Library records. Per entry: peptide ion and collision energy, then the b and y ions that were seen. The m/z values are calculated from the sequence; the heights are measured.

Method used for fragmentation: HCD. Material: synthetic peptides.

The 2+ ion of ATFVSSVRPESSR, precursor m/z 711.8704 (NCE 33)
- 173.092/255 <b2+>
- 175.119/1000 <y1+>
- 262.151/69 <y2+>
- 320.160/346 <b3+>
- 349.183/608 <y3+>
- 419.229/163 <b4+>
- 552.294/104 <y10++>
- 575.278/737 <y5+>
- 593.293/107 <b6+>
- 625.828/307 <y11++>
- 848.462/290 <b8+>
- 1004.512/148 <y9+>
- 1074.558/595 <b10+>
- 1248.622/281 <b12+>

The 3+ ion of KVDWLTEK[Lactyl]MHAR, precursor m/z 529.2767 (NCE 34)
- 175.119/400 <y1+>
- 192.111/91 <y3++>
- 228.171/48 <b2+>
- 246.156/233 <y2+>
- 257.631/43 <y4++>
- 343.198/91 <b3+>
- 357.689/119 <y5++>
- 383.215/482 <y3+>
- 422.211/50 <y6++>
- 472.735/187 <y7++>
- 514.255/579 <y4+>
- 529.277/335 <y8++>
- 529.277/335 <b4+>
- 622.316/83 <y9++>
- 642.361/84 <b5+>
- 670.837/54 <b10++>
- 679.830/138 <y10++>
- 714.372/487 <y5+>
- 729.364/57 <y11++>
- 743.409/24 <b6+>
- 843.414/467 <y6+>
- 872.451/70 <b7+>
- 944.462/1000 <y7+>
- 1057.546/310 <y8+>
- 1072.567/29 <b8+>
- 1203.608/11 <b9+>
- 1243.625/38 <y9+>
- 1358.652/25 <y10+>

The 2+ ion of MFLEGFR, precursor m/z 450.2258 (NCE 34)
- 175.119/266 <y1+>
- 279.116/129 <b2+>
- 322.187/81 <y2+>
- 379.209/392 <y3+>
- 392.200/18 <b3+>
- 508.251/377 <y4+>
- 621.336/1000 <y5+>
- 768.404/564 <y6+>

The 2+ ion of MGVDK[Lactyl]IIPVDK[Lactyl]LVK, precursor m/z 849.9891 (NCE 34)
- 147.113/47 <y1+>
- 189.069/117 <b2+>
- 246.181/39 <y2+>
- 288.138/73 <b3+>
- 359.265/34 <y3+>
- 403.165/108 <b4+>
- 559.381/127 <y4+>
- 603.281/142 <b5+>
- 674.408/88 <y5+>
- 716.365/108 <b6+>
- 773.477/24 <y6+>
- 829.449/35 <b7+>
- 870.529/1000 <y7+>
- 983.614/580 <y8+>
- 1096.698/283 <y9+>
- 1140.597/7 <b10+>
- 1296.814/62 <y10+>
- 1411.841/72 <y11+>

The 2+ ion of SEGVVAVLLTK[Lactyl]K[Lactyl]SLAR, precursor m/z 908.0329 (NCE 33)
- 175.119/111 <y1+>
- 217.082/183 <b2+>
- 246.156/101 <y2+>
- 274.103/405 <b3+>
- 359.240/70 <y3+>
- 373.172/277 <b4+>
- 446.272/200 <y4+>
- 472.240/84 <b5+>
- 530.822/10 <y8++>
- 543.277/191 <b6+>
- 642.346/73 <b7+>
- 646.388/229 <y5+>
- 755.430/45 <b8+>
- 846.504/240 <y6+>
- 868.514/20 <b9+>
- 947.552/637 <y7+>
- 969.562/7 <b10+>
- 1060.636/748 <y8+>
- 1173.720/1000 <y9+>
- 1272.789/564 <y10+>
- 1343.826/736 <y11+>
- 1442.894/464 <y12+>
- 1598.984/28 <y14+>

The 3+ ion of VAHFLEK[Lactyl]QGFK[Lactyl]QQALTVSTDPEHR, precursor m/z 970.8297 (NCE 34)
- 175.119/155 <y1+>
- 308.172/193 <b3+>
- 312.178/192 <y2+>
- 455.240/105 <b4+>
- 521.252/73 <y9++>
- 538.273/1000 <y4+>
- 541.785/20 <b9++>
- 568.324/115 <b5+>
- 653.300/66 <y5+>
- 697.367/133 <b6+>
- 715.377/50 <b11++>
- 754.348/94 <y6+>
- 779.407/71 <b12++>
- 841.380/395 <y7+>
- 843.436/24 <b13++>
- 878.954/78 <b14++>
- 897.483/177 <b7+>
- 940.448/272 <y8+>
- 1025.542/173 <b8+>
- 1041.496/474 <y9+>
- 1082.563/140 <b9+>
- 1154.580/254 <y10+>
- 1225.617/251 <y11+>
- 1228.624/22 <y20++>
- 1229.631/277 <b10+>
- 1353.676/145 <y12+>
- 1429.747/120 <b11+>
- 1481.734/83 <y13+>
- 1557.806/61 <b12+>
- 1681.850/28 <y14+>

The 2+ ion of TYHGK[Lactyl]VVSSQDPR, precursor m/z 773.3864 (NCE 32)
- 175.119/99 <y1+>
- 265.118/7 <b2+>
- 272.172/1000 <y2+>
- 402.177/130 <b3+>
- 429.229/10 <b7++>
- 459.199/22 <b4+>
- 515.257/4 <y4+>
- 580.291/4 <b10++>
- 602.289/37 <y5+>
- 641.331/127 <y11++>
- 659.315/77 <b5+>
- 689.321/60 <y6+>
- 722.863/9 <y12++>
- 758.383/77 <b6+>
- 788.390/48 <y7+>
- 857.452/62 <b7+>
- 887.458/52 <y8+>
- 944.484/11 <b8+>
- 1031.516/3 <b9+>
- 1087.574/20 <y9+>
- 1144.596/73 <y10+>
- 1274.601/137 <b11+>
- 1281.655/7 <y11+>

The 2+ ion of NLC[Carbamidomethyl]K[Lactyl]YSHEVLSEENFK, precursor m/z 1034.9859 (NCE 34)
- 147.113/789 <y1+>
- 228.134/603 <b2+>
- 294.181/1000 <y2+>
- 408.224/540 <y3+>
- 537.267/373 <y4+>
- 666.309/399 <y5+>
- 753.341/736 <y6+>
- 866.425/679 <y7+>
- 965.494/425 <y8+>
- 1094.536/555 <y9+>
- 1231.595/369 <y10+>
- 1318.627/741 <y11+>
- 1481.691/448 <y12+>

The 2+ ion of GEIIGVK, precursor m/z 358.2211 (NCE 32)
- 147.113/343 <y1+>
- 187.071/535 <b2+>
- 208.647/24 <y4++>
- 246.181/105 <y2+>
- 265.189/56 <y5++>
- 300.155/130 <b3+>
- 303.203/596 <y3+>
- 413.239/7 <b4+>
- 416.287/685 <y4+>
- 529.371/1000 <y5+>
- 569.329/8 <b6+>
- 658.413/10 <y6+>

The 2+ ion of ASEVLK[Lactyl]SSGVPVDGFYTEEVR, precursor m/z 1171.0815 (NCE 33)
- 159.076/18 <b2+>
- 175.119/108 <y1+>
- 274.187/57 <y2+>
- 288.119/88 <b3+>
- 387.187/108 <b4+>
- 403.230/38 <y3+>
- 500.271/63 <b5+>
- 532.273/20 <y4+>
- 633.320/32 <y5+>
- 656.314/19 <y11++>
- 700.388/52 <b6+>
- 787.420/10 <b7+>
- 796.384/44 <y6+>
- 931.473/30 <b9+>
- 943.452/18 <y7+>
- 1000.473/355 <y8+>
- 1030.542/17 <b10+>
- 1115.500/69 <y9+>
- 1127.594/644 <b11+>
- 1311.622/1000 <y11+>
- 1410.690/55 <y12+>
- 1467.711/150 <y13+>
- 1554.743/133 <y14+>
- 1641.776/232 <y15+>
- 1841.892/57 <y16+>
- 1954.976/14 <y17+>